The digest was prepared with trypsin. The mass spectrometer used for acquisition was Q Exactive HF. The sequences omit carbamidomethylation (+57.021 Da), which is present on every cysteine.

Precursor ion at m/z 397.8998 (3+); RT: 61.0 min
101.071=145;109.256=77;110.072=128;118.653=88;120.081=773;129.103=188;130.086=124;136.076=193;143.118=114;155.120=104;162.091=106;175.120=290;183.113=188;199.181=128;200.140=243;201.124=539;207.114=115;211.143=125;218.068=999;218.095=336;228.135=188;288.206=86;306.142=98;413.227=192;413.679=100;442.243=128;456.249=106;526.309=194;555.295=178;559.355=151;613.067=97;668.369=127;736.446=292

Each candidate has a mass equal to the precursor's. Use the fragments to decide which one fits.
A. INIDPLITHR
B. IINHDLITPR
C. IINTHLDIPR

A, sequence INIDPLITHR. The matched b and y ions number 7 for A, 1 for B and 1 for C.

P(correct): 0.99
Interpreted peaks: 110.072 -> Imm-H | 175.120 -> y1 | 200.140 -> a2 | 207.114 -> y3(2+) | 228.135 -> b2 | 413.227 -> y3 | 456.249 -> b4 | 526.309 -> y4 | 736.446 -> y6